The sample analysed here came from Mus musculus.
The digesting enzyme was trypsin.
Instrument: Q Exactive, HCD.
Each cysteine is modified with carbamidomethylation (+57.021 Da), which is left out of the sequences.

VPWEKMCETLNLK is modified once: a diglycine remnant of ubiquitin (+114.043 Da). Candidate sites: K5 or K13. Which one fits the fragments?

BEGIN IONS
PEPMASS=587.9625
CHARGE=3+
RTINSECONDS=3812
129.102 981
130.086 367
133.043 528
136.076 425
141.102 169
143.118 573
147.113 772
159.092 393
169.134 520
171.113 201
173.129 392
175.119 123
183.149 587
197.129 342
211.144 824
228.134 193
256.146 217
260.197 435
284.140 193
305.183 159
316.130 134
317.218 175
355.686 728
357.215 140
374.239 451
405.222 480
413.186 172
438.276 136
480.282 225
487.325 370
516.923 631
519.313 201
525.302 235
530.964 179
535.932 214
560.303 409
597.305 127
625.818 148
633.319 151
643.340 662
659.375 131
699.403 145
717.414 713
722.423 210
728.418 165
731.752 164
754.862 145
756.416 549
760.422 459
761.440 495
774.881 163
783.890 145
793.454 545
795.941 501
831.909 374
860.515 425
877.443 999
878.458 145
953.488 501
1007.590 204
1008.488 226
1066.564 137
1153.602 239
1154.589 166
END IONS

Placement on K5 fits y(1) at 147.113, y(6) at 717.414 and y(7) at 877.443; placement on K13 does not. The modification sits at K5, so the peptide is VPWEK(+114.04)MCETLNLK.

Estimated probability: 0.99
Matched peaks:
129.10 y(1)-H2O
130.09 y(1)-NH3
133.04 imm C(cam)
147.11 y(1)
159.09 imm W
169.13 a(2)
197.13 b(2)
260.20 y(2)
357.22 y(3)-NH3
374.24 y(3)
487.33 y(4)
625.82 y(9) 2+
699.40 y(6)-H2O
717.41 y(6)
831.91 y(12) 2+
877.44 y(7)
1008.49 y(8)